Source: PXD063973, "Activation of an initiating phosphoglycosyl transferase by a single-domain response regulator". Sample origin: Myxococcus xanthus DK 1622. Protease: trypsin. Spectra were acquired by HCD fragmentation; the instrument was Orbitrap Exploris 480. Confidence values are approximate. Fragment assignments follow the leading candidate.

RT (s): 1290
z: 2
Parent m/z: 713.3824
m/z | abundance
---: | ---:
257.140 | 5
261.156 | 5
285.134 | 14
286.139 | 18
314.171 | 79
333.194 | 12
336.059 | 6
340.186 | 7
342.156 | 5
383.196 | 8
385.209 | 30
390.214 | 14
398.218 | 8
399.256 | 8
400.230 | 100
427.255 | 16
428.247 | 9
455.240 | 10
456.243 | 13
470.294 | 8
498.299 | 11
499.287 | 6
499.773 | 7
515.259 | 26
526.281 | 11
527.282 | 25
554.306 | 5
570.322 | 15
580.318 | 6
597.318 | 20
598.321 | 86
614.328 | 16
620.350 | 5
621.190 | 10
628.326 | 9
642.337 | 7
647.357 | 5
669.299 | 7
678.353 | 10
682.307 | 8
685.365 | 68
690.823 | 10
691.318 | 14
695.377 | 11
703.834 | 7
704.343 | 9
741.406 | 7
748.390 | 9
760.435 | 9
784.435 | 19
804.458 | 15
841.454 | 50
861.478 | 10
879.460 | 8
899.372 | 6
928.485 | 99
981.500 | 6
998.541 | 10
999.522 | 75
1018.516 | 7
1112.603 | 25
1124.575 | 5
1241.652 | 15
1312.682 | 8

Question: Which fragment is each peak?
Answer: 400.230 = y3, 928.485 = y9, 314.171 = b3, 999.522 = y10, 685.365 = y6, 841.454 = y8, 385.209 = internal AELA, 515.259 = y4, 1112.603 = y11, 784.435 = y7, 286.139 = internal AVD, 427.255 = b4, 614.328 = y5, 1241.652 = y12, 498.299 = b5, 383.196 = internal AVDP, 1312.682 = y13, 470.294 = a5, 642.337 = b7, 741.406 = b8, 981.500 = y10-H2O

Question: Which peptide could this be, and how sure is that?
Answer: IAELASGVAVDPQR
How sure: 0.90

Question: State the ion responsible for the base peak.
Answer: The m/z 400.230 peak is y3, meaning the last 3 residues (PQR), charge 1+.